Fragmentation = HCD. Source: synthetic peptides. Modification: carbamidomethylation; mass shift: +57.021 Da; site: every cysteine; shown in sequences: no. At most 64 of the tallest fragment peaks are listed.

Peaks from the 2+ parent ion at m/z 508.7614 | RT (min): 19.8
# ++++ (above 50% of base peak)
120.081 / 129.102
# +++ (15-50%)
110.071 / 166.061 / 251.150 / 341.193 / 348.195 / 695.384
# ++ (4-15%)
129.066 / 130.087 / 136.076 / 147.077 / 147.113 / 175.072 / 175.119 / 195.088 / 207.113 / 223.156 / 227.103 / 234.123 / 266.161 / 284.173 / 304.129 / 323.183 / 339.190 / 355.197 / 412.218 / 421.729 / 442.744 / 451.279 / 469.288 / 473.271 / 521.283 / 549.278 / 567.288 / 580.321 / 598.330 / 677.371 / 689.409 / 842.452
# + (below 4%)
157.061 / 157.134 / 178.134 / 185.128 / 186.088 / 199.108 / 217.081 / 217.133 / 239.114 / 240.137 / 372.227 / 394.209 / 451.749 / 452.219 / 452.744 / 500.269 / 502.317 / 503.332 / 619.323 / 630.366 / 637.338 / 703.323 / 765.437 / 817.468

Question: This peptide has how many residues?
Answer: Length: 9 residues.

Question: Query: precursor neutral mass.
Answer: Take the m/z, subtract 1.00728, multiply what remains by 2, and you get 1015.508 Da.

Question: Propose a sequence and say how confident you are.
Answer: SSFPEKGHK (confident, 99%)

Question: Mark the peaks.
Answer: 147.113 (y1+); 284.173 (y2+); 341.193 (y3+); 469.288 (y4+); 598.330 (y5+); 695.384 (y6+); 348.195 (y6++); 842.452 (y7+); 421.729 (y7++); 175.072 (b2+); 129.102 (y1-H2O+); 130.087 (y1-NH3+); 266.161 (y2-H2O+); 323.183 (y3-H2O+); 451.279 (y4-H2O+); 580.321 (y5-H2O+); 677.371 (y6-H2O+); 339.190 (y6-H2O++); 157.061 (b2-H2O+); 304.129 (b3-H2O+); 147.077 (a2+); 195.088 (internal GH); 199.108 (internal PE-CO); 227.103 (internal PE); 355.197 (internal PEK); 412.218 (internal PEKG); 549.278 (internal PEKGH); 110.071 (imm. H); 120.081 (imm. F)